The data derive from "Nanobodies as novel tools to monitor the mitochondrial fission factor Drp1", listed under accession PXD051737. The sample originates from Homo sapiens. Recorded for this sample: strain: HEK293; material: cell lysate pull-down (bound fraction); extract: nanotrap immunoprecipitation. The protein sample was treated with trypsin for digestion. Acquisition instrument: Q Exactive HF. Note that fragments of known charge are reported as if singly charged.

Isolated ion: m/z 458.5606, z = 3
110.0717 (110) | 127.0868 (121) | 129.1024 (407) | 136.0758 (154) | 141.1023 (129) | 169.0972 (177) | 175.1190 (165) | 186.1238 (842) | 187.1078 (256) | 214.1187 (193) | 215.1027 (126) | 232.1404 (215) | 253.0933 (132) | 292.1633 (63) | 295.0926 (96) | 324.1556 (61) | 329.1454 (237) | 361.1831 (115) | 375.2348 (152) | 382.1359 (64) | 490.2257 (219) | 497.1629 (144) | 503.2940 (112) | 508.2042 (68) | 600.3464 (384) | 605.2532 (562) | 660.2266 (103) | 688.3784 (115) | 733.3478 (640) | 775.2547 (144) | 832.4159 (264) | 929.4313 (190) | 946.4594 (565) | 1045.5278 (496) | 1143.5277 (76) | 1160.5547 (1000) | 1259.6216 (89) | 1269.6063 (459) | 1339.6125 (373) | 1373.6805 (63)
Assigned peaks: y1 at 175.1190 | y2 at 232.1404 | y3 at 361.1831 | y4 at 490.2257 | y5 at 605.2532 | y6 at 733.3478 | y7 at 832.4159 | y8 at 946.4594 | y9 at 1045.5278 | y10 at 1160.5547 | y11 at 1259.6216 | b2 at 214.1187 | b3 at 329.1454 | y8-NH3 at 929.4313 | y10-NH3 at 1143.5277 | a2 at 186.1238 | VD-CO internal at 187.1078 | VD internal at 215.1027
Top hit: NVDVNVKDEEGR 99%
Formula: C55H92N18O23; Calculated monoisotopic mass: 1372.6583 Da; Precursor mass error: +1.2 ppm; Share of listed intensity explained: 63%; Backbone bonds with an ion: 11 of 11; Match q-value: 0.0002; From protein: Acyl-CoA-binding domain-containing protein 6 (ACBD6, Q9BR61); Position in protein: 182-193; Species: Homo sapiens; Observed mass: 1372.660 Da; Order taken from the database: none